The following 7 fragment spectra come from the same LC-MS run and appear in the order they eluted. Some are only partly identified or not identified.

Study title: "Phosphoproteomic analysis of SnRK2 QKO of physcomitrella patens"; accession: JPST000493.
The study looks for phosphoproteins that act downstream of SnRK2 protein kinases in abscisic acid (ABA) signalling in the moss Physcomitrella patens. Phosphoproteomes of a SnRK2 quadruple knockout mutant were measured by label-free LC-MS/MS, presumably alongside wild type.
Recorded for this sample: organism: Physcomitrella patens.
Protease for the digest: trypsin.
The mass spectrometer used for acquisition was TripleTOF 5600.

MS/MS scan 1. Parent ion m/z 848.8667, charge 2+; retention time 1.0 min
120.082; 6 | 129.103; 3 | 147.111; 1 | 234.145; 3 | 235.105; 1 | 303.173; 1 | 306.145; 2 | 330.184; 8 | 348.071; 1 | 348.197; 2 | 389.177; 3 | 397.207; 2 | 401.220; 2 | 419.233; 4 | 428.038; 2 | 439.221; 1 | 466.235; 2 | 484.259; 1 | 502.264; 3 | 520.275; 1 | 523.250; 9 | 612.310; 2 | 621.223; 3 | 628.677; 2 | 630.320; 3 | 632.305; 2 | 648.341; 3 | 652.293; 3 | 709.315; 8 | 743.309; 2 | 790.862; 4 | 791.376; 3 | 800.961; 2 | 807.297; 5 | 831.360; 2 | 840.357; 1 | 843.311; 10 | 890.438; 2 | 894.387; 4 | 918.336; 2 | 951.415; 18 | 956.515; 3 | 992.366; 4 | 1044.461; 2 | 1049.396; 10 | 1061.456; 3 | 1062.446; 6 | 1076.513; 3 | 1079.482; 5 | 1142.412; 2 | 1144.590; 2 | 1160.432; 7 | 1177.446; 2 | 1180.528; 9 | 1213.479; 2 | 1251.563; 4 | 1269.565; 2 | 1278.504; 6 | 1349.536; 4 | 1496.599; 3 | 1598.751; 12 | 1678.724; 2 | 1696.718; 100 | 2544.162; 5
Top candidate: LSFATQGGQGEGS[Phospho]YSK 99%
Calculated mass: 1695.7141 Da | Bond coverage: 11 of 15
Identified fragments: [(147.111, "y1"), (234.145, "y2"), (397.207, "y3"), (621.223, "y5"), (807.297, "y7"), (992.366, "y9"), (1049.396, "y10"), (1177.446, "y11"), (1278.504, "y12"), (1349.536, "y13"), (1496.599, "y14"), (348.197, "b3"), (419.233, "b4"), (520.275, "b5"), (648.341, "b6"), (890.438, "b9"), (1076.513, "b11"), (129.103, "y1-18"), (466.235, "y4-98"), (523.250, "y5-98"), (652.293, "y6-98"), (709.315, "y7-98"), (918.336, "y8-17"), (894.387, "y9-98"), (951.415, "y10-98"), (1079.482, "y11-98"), (1160.432, "y11-17"), (1180.528, "y12-98"), (1251.563, "y13-98"), (330.184, "b3-18"), (401.220, "b4-18"), (502.264, "b5-18"), (630.320, "b6-18"), (840.357, "precursor-17^2+"), (1696.718, "precursor"), (306.145, "internal-SFA"), (120.082, "F immonium")]

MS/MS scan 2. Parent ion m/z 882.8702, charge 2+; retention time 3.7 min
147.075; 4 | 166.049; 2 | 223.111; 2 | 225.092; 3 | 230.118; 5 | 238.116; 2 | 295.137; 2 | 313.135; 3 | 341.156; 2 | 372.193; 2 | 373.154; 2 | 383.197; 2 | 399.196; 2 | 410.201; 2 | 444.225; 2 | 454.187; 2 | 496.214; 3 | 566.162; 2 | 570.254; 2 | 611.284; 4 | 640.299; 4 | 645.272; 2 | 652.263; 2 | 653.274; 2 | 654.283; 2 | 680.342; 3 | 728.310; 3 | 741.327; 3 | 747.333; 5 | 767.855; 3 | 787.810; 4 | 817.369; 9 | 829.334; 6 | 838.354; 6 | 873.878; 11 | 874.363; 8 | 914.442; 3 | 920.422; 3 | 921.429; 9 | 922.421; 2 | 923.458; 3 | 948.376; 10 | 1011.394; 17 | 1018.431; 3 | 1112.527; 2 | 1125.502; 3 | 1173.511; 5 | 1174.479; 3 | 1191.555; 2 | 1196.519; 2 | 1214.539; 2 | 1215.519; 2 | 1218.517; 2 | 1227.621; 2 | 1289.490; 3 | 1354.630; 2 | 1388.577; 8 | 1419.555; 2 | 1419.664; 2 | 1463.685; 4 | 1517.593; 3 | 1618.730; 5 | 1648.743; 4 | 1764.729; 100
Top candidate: GSS[Phospho]VTLHGEPEDVEGTA 50%; alternatively GSSVT[Phospho]LHGEPEDVEGTA 25%; alternatively GS[Phospho]SVTLHGEPEDVEGTA 20%
Too few site-determining ions to place the modification firmly.
Identified fragments for the first candidate: [(817.369, "y8"), (1354.630, "y13"), (948.376, "b9"), (1174.479, "b11"), (1289.490, "b12"), (1388.577, "b13"), (1517.593, "b14"), (787.810, "b15^2+"), (838.354, "b16^2+"), (230.118, "y3-18"), (1419.664, "b14-98"), (829.334, "b16-18^2+"), (873.878, "precursor-18^2+"), (874.363, "precursor-17^2+"), (1764.729, "precursor")]

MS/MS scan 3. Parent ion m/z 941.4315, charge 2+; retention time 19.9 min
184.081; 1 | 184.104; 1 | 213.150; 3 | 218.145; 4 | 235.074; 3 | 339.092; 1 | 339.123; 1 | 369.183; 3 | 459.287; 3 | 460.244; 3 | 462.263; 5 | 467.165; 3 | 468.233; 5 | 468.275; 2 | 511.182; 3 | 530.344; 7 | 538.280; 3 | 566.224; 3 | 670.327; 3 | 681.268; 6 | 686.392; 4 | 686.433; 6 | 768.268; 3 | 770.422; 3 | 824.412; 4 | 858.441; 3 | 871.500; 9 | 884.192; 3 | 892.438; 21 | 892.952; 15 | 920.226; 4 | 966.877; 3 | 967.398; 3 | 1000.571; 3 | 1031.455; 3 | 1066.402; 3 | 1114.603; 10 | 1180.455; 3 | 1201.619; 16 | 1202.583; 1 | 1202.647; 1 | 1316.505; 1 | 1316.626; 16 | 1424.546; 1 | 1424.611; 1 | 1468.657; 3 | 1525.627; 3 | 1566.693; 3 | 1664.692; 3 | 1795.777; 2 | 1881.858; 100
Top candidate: LAS[Phospho]DVDSNEGQGVAAAVAK 90%
Calculated mass: 1880.8517 Da | Bond coverage: 7 of 18
Identified fragments: [(459.287, "y5"), (686.433, "y8"), (871.500, "y10"), (1114.603, "y12"), (1201.619, "y13"), (1316.626, "y14"), (566.224, "b5"), (768.268, "b7"), (1664.692, "b17"), (369.183, "b4-98"), (892.438, "precursor-98^2+"), (1881.858, "precursor")]

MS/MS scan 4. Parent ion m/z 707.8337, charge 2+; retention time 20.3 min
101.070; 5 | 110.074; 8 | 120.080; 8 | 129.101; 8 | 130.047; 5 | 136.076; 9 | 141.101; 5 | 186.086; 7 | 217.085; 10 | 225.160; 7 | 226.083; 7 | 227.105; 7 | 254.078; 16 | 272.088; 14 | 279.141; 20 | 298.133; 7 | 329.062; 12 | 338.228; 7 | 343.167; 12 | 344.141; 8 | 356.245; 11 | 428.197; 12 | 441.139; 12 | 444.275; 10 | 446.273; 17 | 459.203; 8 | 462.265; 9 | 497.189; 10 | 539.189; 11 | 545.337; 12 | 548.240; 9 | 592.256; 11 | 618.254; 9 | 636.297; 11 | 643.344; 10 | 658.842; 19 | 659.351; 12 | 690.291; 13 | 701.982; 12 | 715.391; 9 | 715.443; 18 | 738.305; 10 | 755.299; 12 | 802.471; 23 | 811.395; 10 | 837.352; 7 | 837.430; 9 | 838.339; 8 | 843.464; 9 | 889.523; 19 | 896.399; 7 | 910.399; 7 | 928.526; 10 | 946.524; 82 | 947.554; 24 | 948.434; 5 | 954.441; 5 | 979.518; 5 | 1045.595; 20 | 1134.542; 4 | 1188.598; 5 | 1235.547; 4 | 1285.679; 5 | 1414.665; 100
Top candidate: S[Phospho]SDVGSSGLVTGIR 55%; alternatively SS[Phospho]DVGSSGLVTGIR 40%
Too few site-determining ions to place the modification firmly.
Identified fragments for the first candidate: [(446.273, "y4"), (545.337, "y5"), (715.443, "y7"), (802.471, "y8"), (946.524, "y10"), (1045.595, "y11"), (928.526, "y10-18"), (272.088, "b3-98"), (658.842, "precursor-98^2+")]

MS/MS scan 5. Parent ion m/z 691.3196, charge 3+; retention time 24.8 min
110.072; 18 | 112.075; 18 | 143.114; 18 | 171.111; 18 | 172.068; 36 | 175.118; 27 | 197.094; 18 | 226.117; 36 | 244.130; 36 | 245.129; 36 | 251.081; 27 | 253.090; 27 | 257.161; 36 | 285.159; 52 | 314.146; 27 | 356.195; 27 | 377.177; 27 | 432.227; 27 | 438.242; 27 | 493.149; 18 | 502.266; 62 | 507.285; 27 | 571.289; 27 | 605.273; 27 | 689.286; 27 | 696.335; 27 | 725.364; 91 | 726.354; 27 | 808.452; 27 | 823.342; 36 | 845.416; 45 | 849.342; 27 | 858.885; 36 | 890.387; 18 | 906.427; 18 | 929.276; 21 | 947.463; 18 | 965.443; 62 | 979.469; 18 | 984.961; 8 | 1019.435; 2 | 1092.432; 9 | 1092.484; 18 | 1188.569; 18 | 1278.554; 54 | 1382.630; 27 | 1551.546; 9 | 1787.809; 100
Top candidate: NGIAVQLSVDHDPGS[Phospho]PTER 99%
Calculated mass: 2070.9372 Da | Bond coverage: 7 of 18
Identified fragments: [(175.118, "y1"), (502.266, "y4"), (823.342, "y7"), (858.885, "y15^2+"), (1787.809, "y16"), (979.469, "y18^2+"), (172.068, "b2"), (285.159, "b3"), (356.195, "b4"), (571.289, "y5-98"), (725.364, "y7-98"), (1092.484, "y10-98"), (1278.554, "y12-98"), (696.335, "y13-98^2+"), (845.416, "y16-98^2+"), (438.242, "b5-17"), (257.161, "a3"), (110.072, "H immonium")]

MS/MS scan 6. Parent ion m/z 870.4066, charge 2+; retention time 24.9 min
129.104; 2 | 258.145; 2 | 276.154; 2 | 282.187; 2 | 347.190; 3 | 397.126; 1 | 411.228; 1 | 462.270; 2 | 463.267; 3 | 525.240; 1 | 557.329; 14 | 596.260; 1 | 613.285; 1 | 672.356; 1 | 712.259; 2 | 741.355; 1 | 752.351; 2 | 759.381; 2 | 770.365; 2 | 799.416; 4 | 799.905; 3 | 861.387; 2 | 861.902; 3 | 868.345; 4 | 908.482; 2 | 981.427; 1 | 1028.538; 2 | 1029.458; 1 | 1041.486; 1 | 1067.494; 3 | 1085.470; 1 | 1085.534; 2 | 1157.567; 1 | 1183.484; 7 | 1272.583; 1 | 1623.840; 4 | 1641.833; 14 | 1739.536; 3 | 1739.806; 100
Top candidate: KATS[Phospho]DEGVLSDPLAEK 60%; alternatively KAT[Phospho]SDEGVLSDPLAEK 25%
Too few site-determining ions to place the modification firmly.
Identified fragments for the first candidate: [(276.154, "y2"), (347.190, "y3"), (557.329, "y5"), (672.356, "y6"), (759.381, "y7"), (712.259, "b6"), (868.345, "b8"), (981.427, "b9"), (1183.484, "b11"), (258.145, "y2-18"), (770.365, "b8-98"), (861.902, "precursor-17^2+"), (1739.806, "precursor")]

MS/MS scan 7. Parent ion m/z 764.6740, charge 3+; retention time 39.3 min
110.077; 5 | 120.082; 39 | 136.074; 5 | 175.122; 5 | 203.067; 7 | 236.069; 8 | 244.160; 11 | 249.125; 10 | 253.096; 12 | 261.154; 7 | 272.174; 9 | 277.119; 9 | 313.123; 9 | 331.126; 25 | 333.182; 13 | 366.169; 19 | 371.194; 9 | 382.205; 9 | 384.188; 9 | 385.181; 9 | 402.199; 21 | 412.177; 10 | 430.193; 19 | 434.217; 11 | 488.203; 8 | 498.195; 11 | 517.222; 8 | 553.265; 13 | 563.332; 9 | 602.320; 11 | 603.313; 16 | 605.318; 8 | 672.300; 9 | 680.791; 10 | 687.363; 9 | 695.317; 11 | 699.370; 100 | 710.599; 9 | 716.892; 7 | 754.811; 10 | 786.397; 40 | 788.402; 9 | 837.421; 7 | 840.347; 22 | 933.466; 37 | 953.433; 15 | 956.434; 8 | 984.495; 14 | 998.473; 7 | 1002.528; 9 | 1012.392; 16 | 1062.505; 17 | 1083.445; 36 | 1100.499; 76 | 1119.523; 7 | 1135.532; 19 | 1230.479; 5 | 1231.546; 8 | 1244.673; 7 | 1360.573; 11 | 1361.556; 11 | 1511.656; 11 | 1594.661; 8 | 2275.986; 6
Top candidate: DHLGSNADSDAFEFSPPATADK 99%
Calculated mass: 2290.9978 Da | Bond coverage: 11 of 21
Identified fragments: [(333.182, "y3"), (434.217, "y4"), (602.320, "y6"), (699.370, "y7"), (786.397, "y8"), (933.466, "y9"), (1062.505, "y10"), (253.096, "b2"), (695.317, "b7"), (1012.392, "b10"), (1083.445, "b11"), (1230.479, "b12"), (498.195, "b10-17^2+"), (553.265, "internal-PPATAD"), (120.082, "F immonium")]